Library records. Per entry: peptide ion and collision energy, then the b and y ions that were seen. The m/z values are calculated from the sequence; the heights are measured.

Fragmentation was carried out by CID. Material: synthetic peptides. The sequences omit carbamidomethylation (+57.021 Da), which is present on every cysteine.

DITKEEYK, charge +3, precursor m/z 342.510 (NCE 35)
229.118   9 (b2+)
310.176   2 (y2+)
348.682   1 (y5++)
399.206   100 (y6++)
439.219   4 (y3+)
440.208   1 (b7++)
455.748   1 (y7++)

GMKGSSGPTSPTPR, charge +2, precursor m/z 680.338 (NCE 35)
272.172   5 (y2+)
317.164   2 (b3+)
373.219   1 (y3+)
374.186   7 (b4+)
461.218   8 (b5+)
470.272   19 (y4+)
548.250   10 (b6+)
557.304   12 (y5+)
586.307   100 (y12++)
605.271   7 (b7+)
651.827   4 (y13++)
658.352   11 (y6+)
702.324   3 (b8+)
755.405   28 (y7+)
803.372   5 (b9+)
812.426   40 (y8+)
890.404   10 (b10+)
899.458   34 (y9+)
986.490   23 (y10+)
987.456   11 (b11+)
1043.512   88 (y11+)
1088.504   6 (b12+)
1171.607   4 (y12+)

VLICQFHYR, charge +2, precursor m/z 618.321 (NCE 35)
175.119   1 (y1+)
213.160   10 (b2+)
326.244   3 (b3+)
338.182   21 (y2+)
455.703   23 (y6++)
475.241   22 (y3+)
486.274   2 (b4+)
512.245   100 (y7++)
568.787   30 (y8++)
622.310   6 (y4+)
750.368   25 (y5+)
761.401   3 (b6+)
898.460   15 (b7+)
910.399   50 (y6+)
1023.483   31 (y7+)
1061.524   6 (b8+)

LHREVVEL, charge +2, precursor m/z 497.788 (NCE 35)
251.150   8 (b2+)
261.145   4 (y2+)
318.185   2 (b5++)
360.213   4 (y3+)
367.719   10 (b6++)
407.251   2 (b3+)
432.240   100 (b7++)
441.246   18 (y7++)
635.362   11 (b5+)
734.431   29 (b6+)
744.425   10 (y6+)
863.473   6 (b7+)

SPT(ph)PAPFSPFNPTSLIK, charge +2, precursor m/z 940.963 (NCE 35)
366.106   9 (b3+)
373.281   4 (y3+)
460.313   5 (y4+)
508.792   1 (y9++)
534.196   26 (b5+)
552.308   2 (y10++)
561.361   1 (y5+)
658.413   38 (y6+)
674.369   67 (y12++)
709.888   5 (y13++)
758.414   52 (y14++)
772.456   15 (y7+)
778.317   8 (b7+)
848.921   7 (y15++)
865.349   4 (b8+)
919.525   4 (y8+)
1016.578   63 (y9+)
1103.609   52 (y10+)
1109.470   4 (b10+)
1223.513   12 (b11+)
1250.678   4 (y11+)
1347.731   100 (y12+)
1418.768   4 (y13+)
1515.821   26 (y14+)
1621.730   1 (b15+)
1734.814   2 (b16+)

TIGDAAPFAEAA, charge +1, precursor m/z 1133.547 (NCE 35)
458.225   2 (b5+)
508.240   1 (y5+)
529.262   1 (b6+)
605.293   100 (y6+)
626.314   1 (b7+)
676.330   15 (y7+)
747.367   3 (y8+)
773.383   11 (b8+)
844.420   21 (b9+)
862.394   4 (y9+)
919.416   1 (y10+)
973.463   56 (b10+)
1044.500   79 (b11+)

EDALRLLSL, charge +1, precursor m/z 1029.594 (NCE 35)
585.299   5 (b5+)
601.403   1 (y5+)
698.383   3 (b6+)
785.524   100 (y7+)
811.467   4 (b7+)
898.499   7 (b8+)
900.551   10 (y8+)

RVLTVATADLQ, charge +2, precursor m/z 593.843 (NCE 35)
256.177   2 (b2+)
260.160   14 (y2+)
369.261   9 (b3+)
371.235   4 (b7++)
375.187   13 (y3+)
406.753   4 (b8++)
446.225   25 (y4+)
464.267   26 (b9++)
470.309   10 (b4+)
520.809   41 (b10++)
547.272   29 (y5+)
569.377   79 (b5+)
618.309   30 (y6+)
640.414   33 (b6+)
717.378   9 (y7+)
741.462   44 (b7+)
812.499   35 (b8+)
818.425   16 (y8+)
927.526   50 (b9+)
931.509   3 (y9+)
1040.610   100 (b10+)

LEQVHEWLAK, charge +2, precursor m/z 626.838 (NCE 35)
218.150   7 (y2+)
243.134   9 (b2+)
331.234   9 (y3+)
368.685   4 (b6++)
371.193   37 (b3+)
392.211   2 (y6++)
441.745   33 (y7++)
470.261   17 (b4+)
505.775   37 (y8++)
517.313   28 (y4+)
518.267   11 (b8++)
553.785   7 (b9++)
570.296   33 (y9++)
607.320   33 (b5+)
646.356   39 (y5+)
736.362   33 (b6+)
783.415   100 (y6+)
882.483   52 (y7+)
922.442   13 (b7+)
1010.542   30 (y8+)
1035.526   28 (b8+)
1106.563   33 (b9+)
1139.584   2 (y9+)